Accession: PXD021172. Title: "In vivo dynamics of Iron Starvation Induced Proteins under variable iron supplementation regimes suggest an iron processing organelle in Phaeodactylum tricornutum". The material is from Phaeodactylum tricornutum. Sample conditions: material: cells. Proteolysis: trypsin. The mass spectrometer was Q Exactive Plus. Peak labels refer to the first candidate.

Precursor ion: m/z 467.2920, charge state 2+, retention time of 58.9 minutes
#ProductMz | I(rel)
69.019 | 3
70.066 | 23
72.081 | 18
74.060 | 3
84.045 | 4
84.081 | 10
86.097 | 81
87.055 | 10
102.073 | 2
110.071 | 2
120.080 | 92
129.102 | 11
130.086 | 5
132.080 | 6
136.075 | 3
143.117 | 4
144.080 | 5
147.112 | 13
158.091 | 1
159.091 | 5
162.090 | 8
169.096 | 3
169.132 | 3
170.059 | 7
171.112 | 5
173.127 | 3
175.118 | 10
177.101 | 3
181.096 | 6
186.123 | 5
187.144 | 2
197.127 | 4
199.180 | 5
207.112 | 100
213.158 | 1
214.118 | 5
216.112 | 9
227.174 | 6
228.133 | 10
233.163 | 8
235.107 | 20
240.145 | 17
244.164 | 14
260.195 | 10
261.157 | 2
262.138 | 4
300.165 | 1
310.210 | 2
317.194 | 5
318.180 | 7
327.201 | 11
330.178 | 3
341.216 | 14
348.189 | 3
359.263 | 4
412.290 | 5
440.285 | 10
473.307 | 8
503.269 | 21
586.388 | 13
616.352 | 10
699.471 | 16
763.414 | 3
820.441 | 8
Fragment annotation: y1 +K = 147.112, y2 +L = 260.195, y3 +V = 359.263, y4 +N = 473.307, y5 +L = 586.388, y6 +L = 699.471, b2 +SF = 235.107, b3 +L = 348.189, y1-H2O = 129.102, y1-NH3 = 130.086, b3-H2O = 330.178, a2 = 207.112, int. NV-CO = 186.123, int. LL-CO = 199.180, int. VL = 213.158, int. NV = 214.118, int. LL = 227.174, int. LN = 228.133, int. FL-CO = 233.163, int. FL = 261.157, int. LNV = 327.201, int. LLN = 341.216, int. LLNV = 440.285, imm V = 72.081, imm K-NH3 = 84.081, imm L/I = 86.097, imm N = 87.055, imm F = 120.080
Possible sequences:
* SFLLNVLK, 99%
Modifications: none
Calculated mass: 932.5695 Da
Precursor error: -0.1 ppm
Intensity explained: 69%
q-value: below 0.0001
Protein: pyruvate carboxylase (PYC1, B7GBG1)
Stretches of unproven order: S1-F2